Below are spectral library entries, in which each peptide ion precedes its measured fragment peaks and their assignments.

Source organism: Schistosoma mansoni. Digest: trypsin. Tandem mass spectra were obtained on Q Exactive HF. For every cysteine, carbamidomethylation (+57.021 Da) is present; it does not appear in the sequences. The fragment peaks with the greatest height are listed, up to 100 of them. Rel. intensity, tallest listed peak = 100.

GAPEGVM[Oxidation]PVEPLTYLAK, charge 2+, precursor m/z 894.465
129.100 ... 6 / 130.086 ... 2 y1-NH3 / 136.075 ... 9 imm. Y / 147.113 ... 3 y1 / 157.097 ... 3 internal GV / 181.097 ... 2 / 183.149 ... 2 / 187.071 ... 1 internal EG / 187.144 ... 2 internal LT-CO / 197.128 ... 2 internal PV
199.107 ... 7 internal PE-CO / 200.139 ... 2 y2-H2O / 215.138 ... 2 internal LT / 218.149 ... 7 y2 / 226.118 ... 2 b3 / 227.102 ... 15 internal PE / 240.134 ... 2 / 245.095 ... 6 internal M[Oxidation]P / 284.123 ... 15 internal PEG / 294.180 ... 4 internal PLT-H2O
301.150 ... 6 / 304.131 ... 4 internal GVM[Oxidation] / 312.191 ... 3 internal PLT / 326.170 ... 5 internal PVE / 331.233 ... 6 y3 / 337.186 ... 1 / 355.196 ... 16 / 383.191 ... 13 internal PEGV / 392.164 ... 2 / 405.213 ... 1
409.208 ... 2 / 412.183 ... 2 b5 / 423.224 ... 2 internal PVEP / 438.234 ... 2 / 442.192 ... 1 / 457.245 ... 3 / 466.229 ... 12 / 473.206 ... 3 internal M[Oxidation]PVE / 475.253 ... 4 internal PLTY / 483.254 ... 7 a6
491.231 ... 1 / 493.240 ... 3 b6-H2O / 494.296 ... 8 y4 / 502.232 ... 1 / 508.313 ... 1 / 511.249 ... 7 b6 / 512.217 ... 2 / 526.250 ... 2 / 530.227 ... 11 internal PEGVM[Oxidation] / 536.308 ... 2 internal PVEPL
560.344 ... 2 / 566.291 ... 2 / 568.276 ... 1 / 586.287 ... 2 / 588.334 ... 6 internal PLTYL / 594.287 ... 5 b7-CH4SO / 595.345 ... 8 y5 / 612.408 ... 3 / 619.342 ... 3 / 630.291 ... 5 a7
637.356 ... 3 internal PVEPLT / 640.283 ... 2 / 658.285 ... 3 b7 / 659.375 ... 2 internal PLTYLA / 782.410 ... 2 / 784.387 ... 1 / 787.467 ... 1 y7-H2O / 800.415 ... 6 / 805.478 ... 44 y7 / 830.436 ... 3 y15++
855.388 ... 6 / 883.375 ... 3 / 913.501 ... 7 / 916.510 ... 4 y8-H2O / 934.519 ... 14 y8 / 947.444 ... 2 / 982.552 ... 1 / 984.542 ... 6 / 1002.514 ... 1 / 1033.593 ... 4 y9
1039.461 ... 7 / 1053.593 ... 10 / 1060.538 ... 1 / 1065.526 ... 1 / 1067.578 ... 1 / 1112.630 ... 3 y10-H2O / 1130.643 ... 100 y10 / 1138.528 ... 8 / 1148.569 ... 4 / 1166.573 ... 1
1196.660 ... 1 / 1213.679 ... 28 y11-CH4SO / 1231.627 ... 1 / 1237.591 ... 1 / 1277.681 ... 22 y11 / 1297.670 ... 1 / 1369.759 ... 5 / 1385.674 ... 1 / 1433.772 ... 7 y13 / 1606.170 ... 3
Certainty: 99%

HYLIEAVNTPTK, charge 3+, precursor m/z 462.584
101.071 ... 2 / 102.055 ... 15 imm. E / 110.072 ... 11 imm. H / 112.604 ... 2 / 113.071 ... 4 / 120.081 ... 42 / 129.102 ... 25 y1-H2O / 130.086 ... 13 y1-NH3 / 136.075 ... 8 imm. Y / 138.054 ... 7
141.065 ... 5 / 142.122 ... 2 / 143.118 ... 29 / 147.113 ... 22 y1 / 155.081 ... 3 / 157.133 ... 16 / 171.112 ... 3 / 175.119 ... 18 / 185.128 ... 13 / 186.087 ... 5
187.144 ... 4 / 191.118 ... 3 / 197.128 ... 7 / 197.970 ... 2 / 197.982 ... 10 / 211.144 ... 3 / 215.139 ... 17 / 219.080 ... 3 / 219.112 ... 4 / 234.144 ... 3
243.133 ... 15 / 244.092 ... 2 / 248.160 ... 11 y2 / 256.202 ... 4 / 258.145 ... 5 / 273.134 ... 7 a2 / 277.155 ... 3 / 286.169 ... 4 / 294.181 ... 3 / 301.128 ... 21 b2
303.214 ... 2 / 303.363 ... 2 / 315.176 ... 16 / 325.186 ... 2 / 326.207 ... 4 / 333.154 ... 2 / 345.212 ... 26 y3 / 357.176 ... 7 / 357.248 ... 3 / 359.028 ... 31
385.219 ... 4 / 396.203 ... 26 b3-H2O / 399.640 ... 2 / 402.887 ... 2 / 414.213 ... 18 b3 / 429.089 ... 10 / 436.295 ... 2 / 446.261 ... 5 y4 / 454.301 ... 67 / 459.800 ... 2
465.191 ... 4 / 474.278 ... 9 / 482.218 ... 15 / 493.204 ... 2 / 498.304 ... 3 / 499.306 ... 6 a4 / 527.296 ... 14 b4 / 542.292 ... 3 y5-H2O / 543.278 ... 4 y5-NH3 / 554.304 ... 6
560.302 ... 15 y5 / 565.321 ... 3 / 567.388 ... 2 / 571.330 ... 84 / 583.313 ... 2 / 608.904 ... 2 / 619.382 ... 4 / 629.345 ... 4 / 636.289 ... 2 / 640.330 ... 18
646.383 ... 18 / 652.324 ... 18 / 656.339 ... 17 b5 / 659.371 ... 7 y6 / 664.404 ... 4 / 681.431 ... 13 / 710.387 ... 4 / 727.376 ... 10 b6 / 730.411 ... 10 y7 / 739.353 ... 100
748.425 ... 9 / 749.344 ... 4 / 753.414 ... 5 / 776.419 ... 9 / 792.382 ... 3 / 792.464 ... 3 / 810.392 ... 54 / 810.469 ... 19 / 825.410 ... 4 / 833.424 ... 6
Certainty: 99%

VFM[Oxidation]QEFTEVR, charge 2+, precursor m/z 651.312
99.740 ... 2 / 101.071 ... 2 imm. Q / 103.054 ... 2 / 103.291 ... 2 / 112.598 ... 2 / 116.989 ... 2 / 120.048 ... 2 / 120.081 ... 79 imm. F / 122.337 ... 2 / 128.112 ... 2
129.102 ... 14 / 134.774 ... 2 / 136.076 ... 9 / 147.068 ... 2 / 147.112 ... 2 / 165.069 ... 8 / 171.113 ... 2 / 174.004 ... 2 / 175.119 ... 23 y1 / 175.416 ... 2
181.769 ... 2 / 182.936 ... 2 / 183.149 ... 3 / 185.091 ... 2 / 201.123 ... 2 / 203.102 ... 3 / 212.102 ... 5 / 214.086 ... 25 / 219.148 ... 36 a2 / 222.478 ... 2
231.112 ... 3 / 247.143 ... 27 b2 / 267.148 ... 5 / 268.888 ... 3 / 274.187 ... 25 y2 / 276.101 ... 4 internal M[Oxidation]Q / 278.084 ... 2 / 295.111 ... 6 internal FM[Oxidation] / 307.792 ... 3 / 335.149 ... 6
359.027 ... 5 / 378.217 ... 3 / 392.615 ... 4 / 394.180 ... 4 b3 / 398.599 ... 7 / 398.641 ... 9 / 398.673 ... 12 / 403.229 ... 6 y3 / 405.143 ... 5 internal M[Oxidation]QE / 419.295 ... 3
452.769 ... 3 / 484.951 ... 3 / 504.277 ... 29 y4 / 512.000 ... 3 / 624.169 ... 4 / 780.386 ... 49 y6 / 810.163 ... 5 / 891.423 ... 27 y7-NH3 / 908.444 ... 100 y7 / 935.433 ... 5
991.482 ... 67 y8-CH4SO / 1055.484 ... 15 y8
Certainty: 99%